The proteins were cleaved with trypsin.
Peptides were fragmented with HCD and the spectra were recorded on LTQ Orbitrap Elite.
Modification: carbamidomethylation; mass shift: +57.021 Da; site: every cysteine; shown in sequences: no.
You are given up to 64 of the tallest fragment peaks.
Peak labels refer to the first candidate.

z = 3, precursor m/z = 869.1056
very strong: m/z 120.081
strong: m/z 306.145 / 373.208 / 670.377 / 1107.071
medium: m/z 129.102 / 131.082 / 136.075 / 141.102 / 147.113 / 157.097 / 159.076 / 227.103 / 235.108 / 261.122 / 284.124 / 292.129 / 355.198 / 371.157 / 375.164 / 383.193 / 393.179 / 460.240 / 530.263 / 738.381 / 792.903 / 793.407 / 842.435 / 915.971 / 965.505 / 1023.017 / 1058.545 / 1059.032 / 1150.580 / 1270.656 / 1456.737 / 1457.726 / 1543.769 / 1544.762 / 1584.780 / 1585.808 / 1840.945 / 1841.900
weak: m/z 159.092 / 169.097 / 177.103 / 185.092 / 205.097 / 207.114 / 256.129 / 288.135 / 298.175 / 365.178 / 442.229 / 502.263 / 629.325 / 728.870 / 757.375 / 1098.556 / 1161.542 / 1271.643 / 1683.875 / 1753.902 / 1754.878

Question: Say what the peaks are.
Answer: 147.113 y1, 373.208 y3, 460.240 y4, 670.377 y6, 1270.656 y11, 1456.737 y12, 728.870 y12++, 792.903 y13++, 1683.875 y14, 842.435 y14++, 915.971 y15++, 965.505 y16++, 1023.017 y17++, 1058.545 y18++, 1107.071 y19++, 1150.580 y20++, 159.076 b2, 306.145 b3, 393.179 b4, 129.102 y1-H2O, 355.198 y3-H2O, 442.229 y4-H2O, 1098.556 y19-NH3++, 288.135 b3-H2O, 375.164 b4-H2O, 131.082 a2, 141.102 int. PA-CO, 157.097 int. SP-CO, 169.097 int. PA, 177.103 int. GF-CO, 185.092 int. SP, 205.097 int. GF, 207.114 int. FS-CO, 227.103 int. PE, 235.108 int. FS, 256.129 int. SPA, 284.124 int. PAD, 292.129 int. GFS, 298.175 int. PLS, 371.157 int. SPAD, 383.193 int. PADV, 530.263 int. PADVF, 120.081 immonium F, 159.092 immonium W, 793.407 y13++ isotope

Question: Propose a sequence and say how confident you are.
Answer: TGFSPADVFVQWMQRGQPLSPEK (confidence 99%)

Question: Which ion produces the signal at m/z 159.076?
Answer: The signal at m/z 159.076 corresponds to b2, namely the first 2 residues (TG), charge 1+.

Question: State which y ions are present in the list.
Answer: y1, y3, y4, y6, y11, y12, y13, y14, y15, y16, y17, y18, y19 and y20.